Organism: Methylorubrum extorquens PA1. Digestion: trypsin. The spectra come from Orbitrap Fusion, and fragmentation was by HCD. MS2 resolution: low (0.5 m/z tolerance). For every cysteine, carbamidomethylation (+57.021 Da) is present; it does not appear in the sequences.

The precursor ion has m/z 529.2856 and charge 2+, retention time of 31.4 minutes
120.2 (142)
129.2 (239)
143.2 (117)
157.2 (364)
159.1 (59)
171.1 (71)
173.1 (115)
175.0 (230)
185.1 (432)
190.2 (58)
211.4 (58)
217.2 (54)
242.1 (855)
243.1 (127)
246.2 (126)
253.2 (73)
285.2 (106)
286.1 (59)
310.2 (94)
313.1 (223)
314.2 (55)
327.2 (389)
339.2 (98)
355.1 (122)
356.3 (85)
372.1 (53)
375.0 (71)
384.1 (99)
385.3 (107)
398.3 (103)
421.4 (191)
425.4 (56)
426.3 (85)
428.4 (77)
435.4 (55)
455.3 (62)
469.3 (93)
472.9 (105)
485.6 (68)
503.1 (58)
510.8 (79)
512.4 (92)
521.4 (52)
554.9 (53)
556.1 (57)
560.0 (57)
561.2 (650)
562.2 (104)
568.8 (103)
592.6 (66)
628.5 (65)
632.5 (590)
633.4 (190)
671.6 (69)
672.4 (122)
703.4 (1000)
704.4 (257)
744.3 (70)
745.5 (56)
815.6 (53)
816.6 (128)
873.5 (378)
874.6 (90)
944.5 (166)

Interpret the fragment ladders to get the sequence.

The precursor has m/z 529.2856 and charge 2+, which gives a neutral mass of 1056.557 Da.

y ions in order from the C-terminus, measured from water plus a proton (19.018):
y1 175.0: +156.0 = R
y2 246.2: +71.2 = A
y? 561.2: +315.0 = a gap (could be E + W, in either order)
y? 632.5: +71.3 = A
y? 703.4: +70.9 = A
y? 816.6: +113.2 = L/I
y? 873.5: +56.9 = G
y? 944.5: +71.0 = A
From: last y ion; to: whole peptide (MH+); difference: 113.1 = L/I

b series, reading in from the N-terminus, initial value a proton (1.007):
b2 185.1: +184.1 = a gap (could be A + L/I, or P + S, in either order)
b3 242.1: +57.0 = G
b4 355.1: +113.0 = L/I
b5 426.3: +71.2 = A

These steps get as far as LAGLAA[315.0]AR, leaving the gaps open. Leu and Ile weigh the same, so both are written L.

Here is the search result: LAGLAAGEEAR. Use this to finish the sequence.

- GEE: calculated 315.107, observed 315.0
The whole peptide comes to 1056.556 Da, against 1056.557 measured.

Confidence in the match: 99%
Peak identities: 175.0 -> y1, 246.2 -> y2, 561.2 -> y5, 632.5 -> y6, 703.4 -> y7, 816.6 -> y8, 873.5 -> y9, 944.5 -> y10, 472.9 -> y10(2+), 185.1 -> b2, 242.1 -> b3, 355.1 -> b4, 426.3 -> b5, 157.2 -> a2, 327.2 -> a4, 398.3 -> a5, 469.3 -> a6, 562.2 -> y5+i, 633.4 -> y6+i, 704.4 -> y7+i, 874.6 -> y9+i